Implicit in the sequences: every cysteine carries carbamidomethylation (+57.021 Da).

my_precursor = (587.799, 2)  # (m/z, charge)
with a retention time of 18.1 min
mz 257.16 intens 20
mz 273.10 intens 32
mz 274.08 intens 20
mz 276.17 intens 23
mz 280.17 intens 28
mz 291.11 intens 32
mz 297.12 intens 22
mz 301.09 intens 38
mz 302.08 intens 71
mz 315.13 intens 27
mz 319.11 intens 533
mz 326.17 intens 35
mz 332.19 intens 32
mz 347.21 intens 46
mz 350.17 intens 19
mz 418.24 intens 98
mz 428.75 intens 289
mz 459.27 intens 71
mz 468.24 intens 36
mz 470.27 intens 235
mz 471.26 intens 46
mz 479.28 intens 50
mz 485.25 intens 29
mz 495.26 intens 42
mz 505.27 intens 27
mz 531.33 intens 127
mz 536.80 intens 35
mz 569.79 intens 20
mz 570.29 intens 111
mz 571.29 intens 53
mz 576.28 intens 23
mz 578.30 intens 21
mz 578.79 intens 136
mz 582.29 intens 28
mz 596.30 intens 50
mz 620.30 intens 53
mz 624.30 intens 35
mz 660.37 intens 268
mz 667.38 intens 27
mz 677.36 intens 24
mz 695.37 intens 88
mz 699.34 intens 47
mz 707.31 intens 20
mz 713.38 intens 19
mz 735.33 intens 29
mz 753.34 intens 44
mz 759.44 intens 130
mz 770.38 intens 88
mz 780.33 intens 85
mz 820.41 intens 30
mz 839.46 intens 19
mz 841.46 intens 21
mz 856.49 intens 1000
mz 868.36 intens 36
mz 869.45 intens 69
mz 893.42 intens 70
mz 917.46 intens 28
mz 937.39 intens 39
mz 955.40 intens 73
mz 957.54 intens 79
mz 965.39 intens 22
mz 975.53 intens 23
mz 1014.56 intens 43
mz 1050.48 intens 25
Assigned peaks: [(257.16, "y_5-H2O++"), (276.17, "y_2+"), (291.11, "a_3+"), (301.09, "b_3-H2O+"), (319.11, "b_3+"), (326.17, "int(PVE)"), (347.21, "y_3+"), (418.24, "y_4+"), (428.75, "y_8++"), (470.27, "y_9-H2O++"), (479.28, "y_9++"), (531.33, "y_5+"), (578.79, "p-H2O++"), (660.37, "y_6+"), (759.44, "y_7+"), (839.46, "y_8-NH3+"), (856.49, "y_8+"), (957.54, "y_9+"), (1014.56, "y_10+")]
Plausible peptides: {"CGTPVELAATR": "99%"}
Modifications: only the fixed ones | Elemental formula: C48H83N15O17S | Calculated mass: 1173.5812 Da | Species: Myxococcus xanthus | Precursor neutral mass: 1173.583 Da | Residues the ladder does not order: T10-R11

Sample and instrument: This sample is of Myxococcus xanthus DK 1622 origin. Recorded for this sample: strain: DK1622 background; material: cells. The digestion used trypsin. Recorded with HCD fragmentation (instrument: Orbitrap Exploris 480).